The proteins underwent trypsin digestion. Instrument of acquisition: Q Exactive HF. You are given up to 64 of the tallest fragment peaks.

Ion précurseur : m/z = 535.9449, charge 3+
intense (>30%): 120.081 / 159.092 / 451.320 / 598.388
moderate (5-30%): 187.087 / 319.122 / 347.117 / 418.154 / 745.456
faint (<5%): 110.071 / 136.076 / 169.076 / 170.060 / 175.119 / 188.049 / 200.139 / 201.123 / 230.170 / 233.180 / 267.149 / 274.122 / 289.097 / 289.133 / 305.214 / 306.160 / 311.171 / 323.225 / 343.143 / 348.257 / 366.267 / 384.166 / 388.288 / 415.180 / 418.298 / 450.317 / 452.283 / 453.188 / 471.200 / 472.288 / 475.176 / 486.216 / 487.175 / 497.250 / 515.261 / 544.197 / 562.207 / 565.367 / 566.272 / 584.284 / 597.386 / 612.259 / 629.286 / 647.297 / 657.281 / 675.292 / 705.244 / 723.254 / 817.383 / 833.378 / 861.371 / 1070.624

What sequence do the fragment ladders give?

Taking the precursor at m/z 535.9449 with its charge of 3+, we get a neutral mass of 1604.813 Da.

With water plus a proton (19.018) as the starting point, the y ladder from the C-terminus reads:
y1 451.320: +432.302 = K(+304.21)
y2 598.388: +147.068 = F
y3 745.456: +147.068 = F
Taking the last y ion from MH+ leaves 860.36 = unidentified residues

Beginning at a proton (1.007), read the b ions from the N-terminus:
b2 347.117: +346.110 = a gap that may be C(+57.02) + W (this step gives no order)
b3 418.154: +71.037 = A
b4 475.176: +57.022 = G
b5 562.207: +87.031 = S
b6 675.292: +113.085 = L/I
b7 861.371: +186.079 = W
Gap from the last b ion to MH+ - H2O: 726.44 = unidentified residues

That gives <346.110>AGSLWFFK[TMTpro]; these steps do not settle the rest. Read L as L or I.

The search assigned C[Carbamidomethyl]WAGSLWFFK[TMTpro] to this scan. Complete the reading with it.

C[Carbamidomethyl]W accounts for the 346.110 gap (calc. 346.110).
Whole peptide: calculated 1604.813 Da, measured 1604.813.

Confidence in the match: 98%
Annotated peaks: 120.081 immonium F; 159.092 immonium W; 451.320 y1; 598.388 y2; 745.456 y3; 319.122 a2; 347.117 b2; 418.154 b3; 657.281 b6-H2O; 544.197 b5-H2O; 305.214 intact tag; 647.297 a6; 475.176 b4; 675.292 b6; 562.207 b5; 861.371 b7; 833.378 a7; 201.123 int(SL)